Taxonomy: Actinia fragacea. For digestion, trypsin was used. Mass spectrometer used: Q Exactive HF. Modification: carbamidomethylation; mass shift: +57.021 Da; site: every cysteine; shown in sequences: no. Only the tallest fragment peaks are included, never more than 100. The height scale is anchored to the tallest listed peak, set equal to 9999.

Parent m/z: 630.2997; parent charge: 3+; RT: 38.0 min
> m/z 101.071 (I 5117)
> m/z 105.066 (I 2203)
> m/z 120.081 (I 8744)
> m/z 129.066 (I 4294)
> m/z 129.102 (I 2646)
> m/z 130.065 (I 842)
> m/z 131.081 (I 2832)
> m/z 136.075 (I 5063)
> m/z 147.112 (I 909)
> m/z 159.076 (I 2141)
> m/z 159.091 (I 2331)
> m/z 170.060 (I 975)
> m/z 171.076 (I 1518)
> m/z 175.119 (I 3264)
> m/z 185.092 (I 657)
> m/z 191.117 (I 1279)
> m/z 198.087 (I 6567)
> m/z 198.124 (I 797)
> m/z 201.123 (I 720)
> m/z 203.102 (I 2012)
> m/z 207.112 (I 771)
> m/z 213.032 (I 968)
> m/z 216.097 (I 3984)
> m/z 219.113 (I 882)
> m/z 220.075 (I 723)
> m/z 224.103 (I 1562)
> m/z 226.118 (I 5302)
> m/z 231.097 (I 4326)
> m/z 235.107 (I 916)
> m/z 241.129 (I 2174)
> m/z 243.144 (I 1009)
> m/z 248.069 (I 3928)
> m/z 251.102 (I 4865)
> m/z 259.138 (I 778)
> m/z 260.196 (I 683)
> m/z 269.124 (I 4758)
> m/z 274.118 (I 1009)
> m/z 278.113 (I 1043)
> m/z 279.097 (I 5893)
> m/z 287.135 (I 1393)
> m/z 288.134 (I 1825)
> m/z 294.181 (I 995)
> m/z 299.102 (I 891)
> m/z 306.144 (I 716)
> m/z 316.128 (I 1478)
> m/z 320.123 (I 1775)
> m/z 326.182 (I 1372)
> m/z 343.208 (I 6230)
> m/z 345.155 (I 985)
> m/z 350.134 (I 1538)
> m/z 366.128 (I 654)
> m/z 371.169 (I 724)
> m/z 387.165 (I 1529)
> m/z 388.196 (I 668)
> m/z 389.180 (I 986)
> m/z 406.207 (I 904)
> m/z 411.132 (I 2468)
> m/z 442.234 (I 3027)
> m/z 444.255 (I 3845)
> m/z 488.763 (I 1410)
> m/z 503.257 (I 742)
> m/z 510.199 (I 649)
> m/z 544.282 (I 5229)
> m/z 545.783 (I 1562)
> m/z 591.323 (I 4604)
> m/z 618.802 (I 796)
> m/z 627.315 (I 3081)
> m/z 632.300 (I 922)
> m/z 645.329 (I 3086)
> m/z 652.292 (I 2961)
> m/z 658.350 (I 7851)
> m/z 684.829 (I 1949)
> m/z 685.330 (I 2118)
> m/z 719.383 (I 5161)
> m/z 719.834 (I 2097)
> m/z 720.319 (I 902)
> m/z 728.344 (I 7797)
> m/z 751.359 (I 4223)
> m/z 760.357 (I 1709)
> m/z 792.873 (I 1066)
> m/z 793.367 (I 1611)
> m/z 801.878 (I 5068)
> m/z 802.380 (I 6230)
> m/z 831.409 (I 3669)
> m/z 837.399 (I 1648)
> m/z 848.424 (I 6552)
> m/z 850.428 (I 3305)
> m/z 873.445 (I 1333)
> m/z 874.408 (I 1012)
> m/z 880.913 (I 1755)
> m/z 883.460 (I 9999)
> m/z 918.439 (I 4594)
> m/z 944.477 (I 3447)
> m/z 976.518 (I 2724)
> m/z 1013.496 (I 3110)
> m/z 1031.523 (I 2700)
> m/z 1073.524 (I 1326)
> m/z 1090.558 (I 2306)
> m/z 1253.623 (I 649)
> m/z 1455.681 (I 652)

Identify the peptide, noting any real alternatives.
* GASAFSDYNKEQFTPAR (prob. 0.99)

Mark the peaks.
F immonium	120.081
y12++	728.344
b3-H2O+	198.087
y7+	848.424
y3+	343.208
y13++ 13C	802.380
int. DY	279.097
y6+	719.383
a2+	101.071
y13++	801.878
Y immonium	136.075
int. DY-CO	251.102
b4-H2O+	269.124
y5+	591.323
b2+	129.066
b3+	216.097
y4+	444.255
y1+	175.119
y10++	627.315
int. AS-CO	131.081
y8+	976.518
y9+	1090.558
int. AS	159.076
y11++ 13C	685.330
y12-NH3++	719.834
y11++	684.829
int. SAF-H2O	288.134
y15++	880.913
y14++	837.399
y13-NH3++	793.367
y9++	545.783
int. FSD	350.134
y8++	488.763
b4+	287.135
y3-NH3+	326.182
int. AF-CO	191.117
y13-H2O++	792.873
int. YN	278.113
int. NK	243.144
int. FS	235.107
int. YNK	406.207
int. AF	219.113
y10-NH3++	618.802
a4+	259.138
int. FS-CO	207.112
int. SAF	306.144
int. SDY	366.128
y12+	1455.681
y10+	1253.623

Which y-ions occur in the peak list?
y1, y3, y4, y5, y6, y7, y8, y9, y10, y11, y12, y13, y14 and y15.